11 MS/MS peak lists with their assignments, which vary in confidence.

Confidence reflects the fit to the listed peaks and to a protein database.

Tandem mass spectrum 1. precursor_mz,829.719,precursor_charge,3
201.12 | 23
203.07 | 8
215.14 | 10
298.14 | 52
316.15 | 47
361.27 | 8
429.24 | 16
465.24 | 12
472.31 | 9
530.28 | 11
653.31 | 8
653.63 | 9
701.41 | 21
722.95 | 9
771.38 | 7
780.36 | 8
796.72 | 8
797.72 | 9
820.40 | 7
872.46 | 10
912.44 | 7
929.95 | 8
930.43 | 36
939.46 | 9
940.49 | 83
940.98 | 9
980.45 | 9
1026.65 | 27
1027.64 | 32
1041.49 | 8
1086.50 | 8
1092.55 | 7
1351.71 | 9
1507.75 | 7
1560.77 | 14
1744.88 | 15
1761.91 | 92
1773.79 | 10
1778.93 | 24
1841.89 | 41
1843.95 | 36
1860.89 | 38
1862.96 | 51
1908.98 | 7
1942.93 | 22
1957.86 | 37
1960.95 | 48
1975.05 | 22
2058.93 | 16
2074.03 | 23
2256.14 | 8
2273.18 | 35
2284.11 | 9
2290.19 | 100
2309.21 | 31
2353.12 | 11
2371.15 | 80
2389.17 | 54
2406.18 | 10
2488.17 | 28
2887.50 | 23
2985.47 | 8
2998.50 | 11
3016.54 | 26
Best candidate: DSLITPHVSR(+6)SS(ph)T(ph)PR(+6)ESPC(cam)GK(+4)
Confidence: 25%
Also possible: DSLITPHVSR(+6)S(ph)ST(ph)PR(+6)ESPC(cam)GK(+4) (25%); DSLITPHVS(ph)R(+6)SST(ph)PR(+6)ESPC(cam)GK(+4) (20%); DSLITPHVSR(+6)S(ph)S(ph)TPR(+6)ESPC(cam)GK(+4) (5%)
Observed mass: 2486.135 Da
Explained peaks, assuming the first:
mz,ion
203.07,b2
298.14,b3-H2O
316.15,b3
429.24,b4
465.24,y4
530.28,b5
940.49,y8
1086.50,y18²⁺
1957.86,y16
1960.95,y17-H3PO4
2058.93,y17
2074.03,y18-H3PO4

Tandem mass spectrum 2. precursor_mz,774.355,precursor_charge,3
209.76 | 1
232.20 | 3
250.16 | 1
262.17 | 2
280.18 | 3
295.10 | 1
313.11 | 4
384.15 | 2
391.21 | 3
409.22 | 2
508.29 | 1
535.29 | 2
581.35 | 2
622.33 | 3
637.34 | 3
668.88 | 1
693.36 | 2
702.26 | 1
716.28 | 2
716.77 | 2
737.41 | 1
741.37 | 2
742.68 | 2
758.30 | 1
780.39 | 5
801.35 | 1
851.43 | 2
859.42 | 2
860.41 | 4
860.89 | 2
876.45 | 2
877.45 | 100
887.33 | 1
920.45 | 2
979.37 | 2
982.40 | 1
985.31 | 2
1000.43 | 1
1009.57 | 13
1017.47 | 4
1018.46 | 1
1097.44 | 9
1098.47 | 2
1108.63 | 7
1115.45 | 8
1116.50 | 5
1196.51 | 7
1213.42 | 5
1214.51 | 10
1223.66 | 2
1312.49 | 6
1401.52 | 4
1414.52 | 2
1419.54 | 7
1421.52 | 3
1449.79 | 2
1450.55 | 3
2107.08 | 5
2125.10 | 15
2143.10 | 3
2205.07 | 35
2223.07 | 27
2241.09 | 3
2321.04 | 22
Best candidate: SR(+6)S(ph)GSS(ph)QELDVK(+4)PSASPQER(+6)
Confidence: 30%
Also possible: SR(+6)S(ph)GS(ph)SQELDVK(+4)PSASPQER(+6) (30%); SR(+6)SGS(ph)S(ph)QELDVK(+4)PSASPQER(+6) (25%)
Observed mass: 2320.043 Da
Explained peaks, assuming the first:
mz,ion
232.20,int. VK(+4)
250.16,b2
535.29,y4
622.33,y5
668.88,y12²⁺
693.36,y6
758.30,b7-H3PO4
780.39,y7
860.41,y8-NH3
877.45,y8
887.33,b8-H3PO4
985.31,b8
1000.43,b9-H3PO4
1009.57,y9
1108.63,y10
1115.45,b10-H3PO4
1213.42,b10
1214.51,b11-H3PO4
1223.66,y11
1312.49,b11
2321.04,prec

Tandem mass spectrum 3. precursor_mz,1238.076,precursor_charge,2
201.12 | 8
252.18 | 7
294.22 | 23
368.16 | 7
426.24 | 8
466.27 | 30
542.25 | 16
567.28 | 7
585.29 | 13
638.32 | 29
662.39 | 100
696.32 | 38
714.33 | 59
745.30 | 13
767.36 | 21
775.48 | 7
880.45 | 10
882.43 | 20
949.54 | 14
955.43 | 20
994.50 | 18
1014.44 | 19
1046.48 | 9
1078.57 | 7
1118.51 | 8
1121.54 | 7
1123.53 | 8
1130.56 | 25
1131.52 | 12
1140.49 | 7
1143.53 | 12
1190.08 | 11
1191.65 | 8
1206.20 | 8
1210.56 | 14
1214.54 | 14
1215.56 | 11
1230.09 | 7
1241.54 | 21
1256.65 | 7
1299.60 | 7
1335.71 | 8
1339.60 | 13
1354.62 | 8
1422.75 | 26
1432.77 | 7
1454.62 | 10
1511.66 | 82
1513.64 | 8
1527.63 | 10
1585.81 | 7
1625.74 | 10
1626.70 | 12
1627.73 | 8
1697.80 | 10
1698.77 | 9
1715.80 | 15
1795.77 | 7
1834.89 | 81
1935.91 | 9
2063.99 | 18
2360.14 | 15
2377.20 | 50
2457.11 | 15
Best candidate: YGFLGGS(ph)QYSGSLESSIPVDVAR(+6)
Confidence: 99%
Cleavages seen: 11 of 22 | Observed mass: 2474.137 Da
Explained peaks:
mz,ion
252.18,y2
368.16,b3
466.27,y4
662.39,y6
775.48,y7
949.54,y9
955.43,b9-H3PO4
1078.57,y10
1191.65,y11
1299.60,b13-H3PO4
1335.71,y13
1422.75,y14
1585.81,y15
1715.80,b17-H3PO4
1795.77,b17-H2O

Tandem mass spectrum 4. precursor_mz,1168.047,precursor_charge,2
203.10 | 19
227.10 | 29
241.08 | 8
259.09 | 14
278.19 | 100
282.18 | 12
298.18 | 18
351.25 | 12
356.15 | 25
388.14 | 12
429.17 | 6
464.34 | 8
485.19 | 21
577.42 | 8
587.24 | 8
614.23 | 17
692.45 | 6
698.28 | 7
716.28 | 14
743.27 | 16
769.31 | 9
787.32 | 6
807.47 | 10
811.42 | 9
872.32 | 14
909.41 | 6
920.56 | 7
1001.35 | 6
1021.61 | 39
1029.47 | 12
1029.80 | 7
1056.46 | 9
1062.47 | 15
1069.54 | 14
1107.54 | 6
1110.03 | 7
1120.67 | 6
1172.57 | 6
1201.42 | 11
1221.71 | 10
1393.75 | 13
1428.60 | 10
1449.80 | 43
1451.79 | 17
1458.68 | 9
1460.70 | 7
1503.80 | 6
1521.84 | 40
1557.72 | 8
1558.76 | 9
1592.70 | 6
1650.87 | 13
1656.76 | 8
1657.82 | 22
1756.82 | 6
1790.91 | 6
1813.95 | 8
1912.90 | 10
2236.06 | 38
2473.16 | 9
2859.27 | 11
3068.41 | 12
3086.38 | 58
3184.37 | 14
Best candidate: S(ph)ASSNSAEAGGDTVTLDDILSLK(+4)
Confidence: 50%
Also possible: SASSNS(ph)AEAGGDTVTLDDILSLK(+4) (20%); SASS(ph)NSAEAGGDTVTLDDILSLK(+4) (15%); SAS(ph)SNSAEAGGDTVTLDDILSLK(+4) (10%)
Observed mass: 2334.079 Da
Explained peaks, assuming the first:
mz,ion
351.25,y3
429.17,b5-H3PO4
464.34,y4
577.42,y5
587.24,b7-H3PO4
692.45,y6
716.28,b8-H3PO4
787.32,b9-H3PO4
807.47,y7
920.56,y8
1021.61,y9
1120.67,y10
1221.71,y11
1393.75,y13
1503.80,y15-H2O
1521.84,y15
1650.87,y16
1790.91,y18-H2O

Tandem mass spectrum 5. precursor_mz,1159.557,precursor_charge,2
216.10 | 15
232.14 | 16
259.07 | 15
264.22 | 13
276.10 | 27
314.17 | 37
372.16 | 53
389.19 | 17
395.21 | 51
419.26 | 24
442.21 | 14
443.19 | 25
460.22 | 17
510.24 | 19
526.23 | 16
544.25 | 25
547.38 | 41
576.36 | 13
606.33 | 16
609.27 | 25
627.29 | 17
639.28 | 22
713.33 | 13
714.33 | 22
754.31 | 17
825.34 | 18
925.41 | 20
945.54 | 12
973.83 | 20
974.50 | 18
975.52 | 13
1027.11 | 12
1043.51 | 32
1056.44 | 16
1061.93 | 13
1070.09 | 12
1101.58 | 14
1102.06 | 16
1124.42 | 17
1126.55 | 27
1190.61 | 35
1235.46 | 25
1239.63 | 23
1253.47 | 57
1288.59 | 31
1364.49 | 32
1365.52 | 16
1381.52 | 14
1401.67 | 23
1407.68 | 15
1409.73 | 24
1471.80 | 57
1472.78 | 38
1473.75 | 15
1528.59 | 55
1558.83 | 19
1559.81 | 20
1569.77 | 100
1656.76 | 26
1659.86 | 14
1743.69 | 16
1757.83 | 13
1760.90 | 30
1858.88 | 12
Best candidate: QM(ox)LATTSPALMNGSGQS(ph)PSVLK(+4)
Confidence: 95%
Cleavages seen: 11 of 21 | Observed mass: 2317.099 Da
Explained peaks:
mz,ion
259.07,b2-NH3
264.22,y2
276.10,b2
372.16,b3-NH3
389.19,b3
442.21,b4-H2O
443.19,b4-NH3
460.22,b4
544.25,b5-NH3
547.38,y5
945.54,y10-H3PO4
1043.51,y10
1190.61,y12-H3PO4
1288.59,y12
1401.67,y13
1471.80,y15-H3PO4
1558.83,y16-H3PO4
1569.77,y15
1656.76,y16
1659.86,y17-H3PO4
1757.83,y17
1760.90,y18-H3PO4
1858.88,y18

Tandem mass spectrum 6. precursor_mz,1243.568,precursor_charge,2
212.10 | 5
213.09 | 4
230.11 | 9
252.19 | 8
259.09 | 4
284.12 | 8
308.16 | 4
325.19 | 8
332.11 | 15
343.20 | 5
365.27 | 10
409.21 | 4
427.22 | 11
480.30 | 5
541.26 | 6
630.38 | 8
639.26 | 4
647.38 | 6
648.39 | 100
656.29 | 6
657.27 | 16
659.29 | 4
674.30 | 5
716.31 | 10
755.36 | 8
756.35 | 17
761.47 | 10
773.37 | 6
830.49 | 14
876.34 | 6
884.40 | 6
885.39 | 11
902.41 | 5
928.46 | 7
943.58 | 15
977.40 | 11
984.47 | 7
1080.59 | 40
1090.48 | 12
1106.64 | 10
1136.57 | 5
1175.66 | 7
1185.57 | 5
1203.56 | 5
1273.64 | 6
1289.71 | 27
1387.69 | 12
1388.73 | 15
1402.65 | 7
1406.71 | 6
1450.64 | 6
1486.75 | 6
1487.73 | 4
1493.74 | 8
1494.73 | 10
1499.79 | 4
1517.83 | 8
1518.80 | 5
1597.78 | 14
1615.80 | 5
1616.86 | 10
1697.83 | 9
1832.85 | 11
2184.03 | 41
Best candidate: QTITDDVEVNS(ph)YLS(ph)LPADLTK(+4)
Confidence: 99%
Cleavages seen: 11 of 20 | Observed mass: 2485.121 Da
Explained peaks:
mz,ion
212.10,b2-H2O
213.09,b2-NH3
230.11,b2
252.19,y2
284.12,int. PAD
325.19,b3-H2O
332.11,int. TDD
343.20,b3
365.27,y3
427.22,b4-NH3
480.30,y4
541.26,b5-H2O
630.38,y6-H2O
648.39,y6
656.29,b6-H2O
657.27,b6-NH3
674.30,b6
755.36,b7-H2O
756.35,b7-NH3
761.47,y7
773.37,b7
830.49,y8-H3PO4
884.40,b8-H2O
885.39,b8-NH3
902.41,b8
928.46,y8
943.58,y9-H3PO4
984.47,b9-NH3
1106.64,y10-H3PO4
1273.64,y11-H3PO4
1387.69,y12-H3PO4
1486.75,y13-H3PO4
1615.80,y14-H3PO4

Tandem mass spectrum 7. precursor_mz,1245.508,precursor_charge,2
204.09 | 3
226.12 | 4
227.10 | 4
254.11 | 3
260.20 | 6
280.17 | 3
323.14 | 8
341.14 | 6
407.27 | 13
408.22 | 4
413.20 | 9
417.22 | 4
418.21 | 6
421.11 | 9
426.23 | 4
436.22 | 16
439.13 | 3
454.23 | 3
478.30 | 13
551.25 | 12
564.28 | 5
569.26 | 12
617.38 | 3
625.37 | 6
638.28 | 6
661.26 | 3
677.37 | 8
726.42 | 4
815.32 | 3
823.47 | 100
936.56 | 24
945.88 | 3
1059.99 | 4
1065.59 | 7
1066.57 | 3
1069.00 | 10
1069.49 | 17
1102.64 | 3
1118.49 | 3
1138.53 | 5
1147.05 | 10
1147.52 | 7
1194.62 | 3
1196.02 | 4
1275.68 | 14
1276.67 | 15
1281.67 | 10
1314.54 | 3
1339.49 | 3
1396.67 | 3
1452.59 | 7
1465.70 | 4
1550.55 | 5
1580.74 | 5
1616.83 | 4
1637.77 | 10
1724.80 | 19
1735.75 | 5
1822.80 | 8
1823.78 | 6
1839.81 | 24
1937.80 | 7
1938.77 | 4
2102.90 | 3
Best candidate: SS(ph)PSLDSGDS(ph)DSEELPTFAFLK as its M+1 isotope
Confidence: 85%
Also possible: S(ph)SPSLDSGDS(ph)DSEELPTFAFLK as its M+1 isotope (5%)
Cleavages seen: 14 of 21 | Observed mass: 2489.001 Da (M+1 peak)
Explained peaks, assuming the first:
mz,ion
254.11,b3-H3PO4
260.20,y2
341.14,b4-H3PO4
407.27,y3
413.20,int. PSLD
417.22,int. PTFA
421.11,b4-H2O
439.13,b4
454.23,b5-H3PO4
478.30,y4
564.28,int. PTFAF
569.26,b6-H3PO4
625.37,y5
726.42,y6
823.47,y7
936.56,y8
1065.59,y9
1069.00,y20-H3PO4²⁺
1196.02,prec-H3PO4²⁺
1281.67,y11
1396.67,y12
1465.70,y13-H3PO4
1580.74,y14-H3PO4
1637.77,y15-H3PO4
1724.80,y16-H3PO4
1735.75,y15
1822.80,y16
1839.81,y17-H3PO4
1937.80,y17

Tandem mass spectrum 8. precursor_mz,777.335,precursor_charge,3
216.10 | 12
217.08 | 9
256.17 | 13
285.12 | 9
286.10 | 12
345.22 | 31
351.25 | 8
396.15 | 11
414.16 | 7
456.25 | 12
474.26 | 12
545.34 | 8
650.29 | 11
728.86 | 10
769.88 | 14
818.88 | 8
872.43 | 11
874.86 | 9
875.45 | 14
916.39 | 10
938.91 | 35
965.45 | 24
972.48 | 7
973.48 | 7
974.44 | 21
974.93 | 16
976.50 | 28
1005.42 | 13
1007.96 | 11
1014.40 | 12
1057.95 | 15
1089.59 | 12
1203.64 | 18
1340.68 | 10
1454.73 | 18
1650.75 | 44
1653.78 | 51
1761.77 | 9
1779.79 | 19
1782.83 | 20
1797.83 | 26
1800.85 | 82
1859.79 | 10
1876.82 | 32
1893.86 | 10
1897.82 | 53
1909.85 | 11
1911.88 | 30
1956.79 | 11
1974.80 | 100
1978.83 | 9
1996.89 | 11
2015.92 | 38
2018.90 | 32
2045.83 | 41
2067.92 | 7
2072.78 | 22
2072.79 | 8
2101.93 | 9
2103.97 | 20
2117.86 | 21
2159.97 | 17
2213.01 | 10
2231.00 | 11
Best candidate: AGSSEFDS(ph)EHNLTSNEGHSLK(+4)
Confidence: 99%
Cleavages seen: 9 of 20 | Observed mass: 2328.983 Da
Explained peaks:
mz,ion
216.10,b3
285.12,b4-H2O
351.25,y3
414.16,b5-H2O
545.34,y5
769.88,y14-H3PO4²⁺
818.88,y14²⁺
875.45,y8
965.45,y17-H3PO4²⁺
976.50,y9
1005.42,y17-H2O²⁺
1057.95,y18²⁺
1089.59,y10
1203.64,y11
1340.68,y12
1653.78,y15-H3PO4
1800.85,y16-H3PO4
2103.97,y19-H3PO4

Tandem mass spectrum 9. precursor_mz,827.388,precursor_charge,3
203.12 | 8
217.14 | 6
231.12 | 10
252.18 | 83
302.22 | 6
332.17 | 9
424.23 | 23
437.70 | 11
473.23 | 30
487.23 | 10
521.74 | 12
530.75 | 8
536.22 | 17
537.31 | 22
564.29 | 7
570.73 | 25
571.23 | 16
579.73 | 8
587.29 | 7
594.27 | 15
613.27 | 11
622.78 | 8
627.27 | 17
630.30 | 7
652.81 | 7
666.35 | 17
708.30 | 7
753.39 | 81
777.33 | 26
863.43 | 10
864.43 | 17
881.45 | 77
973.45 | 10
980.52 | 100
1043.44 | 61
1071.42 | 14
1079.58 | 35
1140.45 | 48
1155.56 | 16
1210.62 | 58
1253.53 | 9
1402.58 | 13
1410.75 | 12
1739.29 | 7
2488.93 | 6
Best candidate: NGNHVANS(ph)PVSIMVVQSEIGDAR(+6)
Confidence: 80%
Also possible: NGNHVANSPVS(ph)IMVVQSEIGDAR(+6) (10%)
Observed mass: 2479.142 Da
Explained peaks, assuming the first:
mz,ion
203.12,int. MV-CO
231.12,int. MV
252.18,y2
332.17,int. SIM
424.23,y4
537.31,y5
570.73,b11-NH3²⁺
627.27,b12-NH3²⁺
666.35,y6
753.39,y7
863.43,y8-H2O
864.43,y8-NH3
881.45,y8
980.52,y9
1079.58,y10
1140.45,b11-NH3
1210.62,y11
1253.53,b12-NH3
1410.75,y13

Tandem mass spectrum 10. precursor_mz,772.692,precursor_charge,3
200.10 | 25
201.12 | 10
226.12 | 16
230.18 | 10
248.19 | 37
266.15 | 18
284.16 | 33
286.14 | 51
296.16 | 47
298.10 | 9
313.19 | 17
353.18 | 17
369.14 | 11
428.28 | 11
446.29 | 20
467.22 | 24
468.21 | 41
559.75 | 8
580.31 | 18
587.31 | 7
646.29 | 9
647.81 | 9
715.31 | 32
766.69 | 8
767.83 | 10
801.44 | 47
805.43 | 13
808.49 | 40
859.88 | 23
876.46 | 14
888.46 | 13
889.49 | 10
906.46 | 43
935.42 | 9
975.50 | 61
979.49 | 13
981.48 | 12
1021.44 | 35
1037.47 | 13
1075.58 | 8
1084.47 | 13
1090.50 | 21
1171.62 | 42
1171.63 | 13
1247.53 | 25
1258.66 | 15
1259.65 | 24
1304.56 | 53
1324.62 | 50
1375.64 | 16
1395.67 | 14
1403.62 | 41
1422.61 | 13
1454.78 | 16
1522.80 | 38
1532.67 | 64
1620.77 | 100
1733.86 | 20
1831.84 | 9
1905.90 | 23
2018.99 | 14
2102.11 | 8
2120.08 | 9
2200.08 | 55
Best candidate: QALGDIPQAPHDS(ph)PPVS(ph)PTPK(+4)
Confidence: 95%
Cleavages seen: 8 of 20 | Observed mass: 2315.054 Da
Explained peaks:
mz,ion
200.10,b2
226.12,int. PQ
230.18,y2-H2O
248.19,y2
286.14,int. LGD
296.16,b3-NH3
313.19,b3
353.18,b4-NH3
428.28,y4-H2O
446.29,y4
467.22,b5-H2O
468.21,b5-NH3
580.31,b6-H2O
646.29,int. PQAPHD
766.69,prec-H2O³⁺
805.43,b8-H2O
808.49,y8-H3PO4
859.88,y15²⁺
876.46,b9-H2O
906.46,y8
1324.62,y12-H3PO4
1395.67,y13-H3PO4
1422.61,y12
1620.77,y15-H3PO4
1733.86,y16-H3PO4
1831.84,y16
1905.90,y18-H3PO4
2018.99,y19-H3PO4

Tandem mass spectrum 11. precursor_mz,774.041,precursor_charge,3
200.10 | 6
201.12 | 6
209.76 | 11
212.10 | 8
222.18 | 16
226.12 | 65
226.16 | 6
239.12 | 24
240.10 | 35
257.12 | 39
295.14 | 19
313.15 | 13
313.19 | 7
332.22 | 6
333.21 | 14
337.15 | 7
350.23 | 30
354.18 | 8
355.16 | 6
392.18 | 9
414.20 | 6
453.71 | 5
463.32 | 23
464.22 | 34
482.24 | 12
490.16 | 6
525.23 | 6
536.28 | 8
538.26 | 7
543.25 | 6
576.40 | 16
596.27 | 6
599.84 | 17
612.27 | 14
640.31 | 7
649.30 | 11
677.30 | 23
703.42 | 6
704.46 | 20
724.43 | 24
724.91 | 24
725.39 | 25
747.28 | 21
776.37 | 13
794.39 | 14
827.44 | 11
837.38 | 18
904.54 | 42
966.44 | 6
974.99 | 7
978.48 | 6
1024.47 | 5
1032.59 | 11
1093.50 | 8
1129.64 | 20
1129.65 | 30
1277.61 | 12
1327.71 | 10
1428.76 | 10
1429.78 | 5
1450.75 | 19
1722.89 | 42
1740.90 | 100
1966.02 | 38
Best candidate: QQPQPSQTES(ph)PQEAQIIQAK(+4)
Confidence: 99%
Cleavages seen: 13 of 19 | Observed mass: 2319.101 Da
Explained peaks:
mz,ion
200.10,int. AQ
222.18,y2
226.12,int. QP
239.12,b2-H2O
240.10,b2-NH3
257.12,b2
295.14,int. QPS-H2O
313.15,int. QPS
313.19,int. AQI
332.22,y3-H2O
333.21,y3-NH3
337.15,b3-NH3
350.23,y3
354.18,b3
355.16,int. PQE
414.20,int. PSQT
463.32,y4
464.22,b4-H2O
482.24,b4
538.26,int. PQPSQ
576.40,y5
599.84,y11-H3PO4²⁺
640.31,y11-NH3²⁺
649.30,b6-NH3
704.46,y6
776.37,b7-H2O
794.39,b7
904.54,y8
1024.47,b9
1032.59,y9
1093.50,b10-H3PO4
1129.65,y10
1327.71,y12-H3PO4
1428.76,y13-H3PO4
1740.90,y16-H3PO4
1966.02,y18-H3PO4

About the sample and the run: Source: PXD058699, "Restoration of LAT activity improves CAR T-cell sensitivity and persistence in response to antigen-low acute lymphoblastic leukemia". Derived from Homo sapiens. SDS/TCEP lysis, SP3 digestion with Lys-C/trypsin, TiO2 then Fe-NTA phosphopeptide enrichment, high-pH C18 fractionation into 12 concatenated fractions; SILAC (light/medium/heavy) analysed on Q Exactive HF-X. Digested with trypsin. Measurements were performed with Q Exactive HF-X as the instrument. Note that fragments of known charge are reported as if singly charged.